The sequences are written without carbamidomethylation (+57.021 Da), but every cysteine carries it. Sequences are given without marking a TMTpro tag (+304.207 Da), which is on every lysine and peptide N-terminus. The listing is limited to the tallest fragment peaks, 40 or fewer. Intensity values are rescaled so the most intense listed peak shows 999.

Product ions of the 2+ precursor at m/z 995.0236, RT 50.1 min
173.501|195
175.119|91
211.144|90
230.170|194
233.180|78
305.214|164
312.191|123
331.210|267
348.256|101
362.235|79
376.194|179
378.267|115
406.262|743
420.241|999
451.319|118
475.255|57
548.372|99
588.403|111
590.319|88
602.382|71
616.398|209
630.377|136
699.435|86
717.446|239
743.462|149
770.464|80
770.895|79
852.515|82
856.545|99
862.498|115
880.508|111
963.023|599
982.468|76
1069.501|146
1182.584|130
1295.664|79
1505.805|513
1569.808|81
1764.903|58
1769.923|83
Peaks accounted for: 175.119 (y(1)); 305.214 (tag ion); 376.194 (y(4)); 420.241 (b(1)); 602.382 (a(3)); 630.377 (b(3)); 743.462 (b(4)); 856.545 (b(5)); 963.023 (precursor-64^2); 982.468 (y(10)-64); 1069.501 (y(11)-64); 1182.584 (y(12)-64); 1295.664 (y(13)-64); 1505.805 (y(15)-64); 1569.808 (y(15))
What it could be:
  DPLLLSGTHVM(+15.99)EGSGR [90%]
Modified residues: oxidation on M11; Elemental formula: C78[13C]7H142N22[15N]2O28S; Explained intensity: 49%; Protein's organism: Rattus norvegicus

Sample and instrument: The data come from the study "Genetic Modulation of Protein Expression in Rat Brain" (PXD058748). Sample source (organism): Rattus norvegicus. Experimental condition: material: whole brain. The protein sample was treated with trypsin for digestion. Instrument: Orbitrap Fusion (fragmentation by HCD).